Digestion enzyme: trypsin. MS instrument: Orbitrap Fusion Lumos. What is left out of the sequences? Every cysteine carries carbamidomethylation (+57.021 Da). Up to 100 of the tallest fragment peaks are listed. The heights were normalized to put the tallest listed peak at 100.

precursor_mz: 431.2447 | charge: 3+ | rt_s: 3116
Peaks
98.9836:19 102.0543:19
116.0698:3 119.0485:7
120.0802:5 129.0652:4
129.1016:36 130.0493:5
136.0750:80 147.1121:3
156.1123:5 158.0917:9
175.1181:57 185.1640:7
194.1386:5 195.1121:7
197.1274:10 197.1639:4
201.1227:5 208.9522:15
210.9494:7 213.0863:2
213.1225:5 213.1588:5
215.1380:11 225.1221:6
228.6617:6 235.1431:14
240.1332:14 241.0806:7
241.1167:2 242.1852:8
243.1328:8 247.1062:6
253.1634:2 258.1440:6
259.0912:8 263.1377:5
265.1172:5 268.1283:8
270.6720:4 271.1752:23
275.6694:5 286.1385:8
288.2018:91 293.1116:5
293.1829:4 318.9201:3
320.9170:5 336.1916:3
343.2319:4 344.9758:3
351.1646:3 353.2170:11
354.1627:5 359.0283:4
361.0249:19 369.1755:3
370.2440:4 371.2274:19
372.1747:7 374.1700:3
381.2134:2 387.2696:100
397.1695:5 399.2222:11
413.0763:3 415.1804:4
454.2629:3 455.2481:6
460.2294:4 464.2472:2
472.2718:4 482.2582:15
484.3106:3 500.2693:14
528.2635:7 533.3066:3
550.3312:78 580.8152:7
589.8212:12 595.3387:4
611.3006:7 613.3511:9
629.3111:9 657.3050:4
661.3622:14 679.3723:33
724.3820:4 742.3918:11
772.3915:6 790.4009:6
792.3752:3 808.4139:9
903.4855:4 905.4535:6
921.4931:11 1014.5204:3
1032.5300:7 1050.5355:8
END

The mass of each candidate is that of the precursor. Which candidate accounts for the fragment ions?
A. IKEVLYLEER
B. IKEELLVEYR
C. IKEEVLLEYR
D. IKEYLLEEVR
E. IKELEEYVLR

E

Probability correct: 0.99
What each peak is: 102.0543 = immonium E; 136.0750 = immonium Y; 158.0917 = y1-NH3+; 175.1181 = y1+; 185.1640 = internal VL-CO; 194.1386 = y3++; 213.1588 = internal VL; 215.1380 = internal EL-CO; 225.1221 = internal EL-H2O; 235.1431 = internal YV-CO; 240.1332 = internal KE-H2O; 241.0806 = internal EE-H2O; 242.1852 = b2+; 243.1328 = internal EL; 258.1440 = internal KE; 259.0912 = internal EE; 263.1377 = internal YV; 265.1172 = internal EY-CO; 271.1752 = y2-NH3+; 275.6694 = y4++; 288.2018 = y2+; 293.1116 = internal EY; 343.2319 = a3+; 353.2170 = b3-H2O+; 354.1627 = internal ELE-H2O; 370.2440 = y3-NH3+; 371.2274 = b3+; 372.1747 = internal ELE; 387.2696 = y3+; 484.3106 = b4+; 500.2693 = internal KELE; 533.3066 = y4-NH3+; 550.3312 = y4+; 580.8152 = y9-H2O++; 589.8212 = y9++; 595.3387 = b5-H2O+; 613.3511 = b5+; 661.3622 = y5-H2O+; 679.3723 = y5+; 724.3820 = b6-H2O+; 742.3918 = b6+; 790.4009 = y6-H2O+; 808.4139 = y6+; 903.4855 = y7-H2O+; 905.4535 = b7+; 921.4931 = y7+; 1032.5300 = y8-H2O+; 1050.5355 = y8+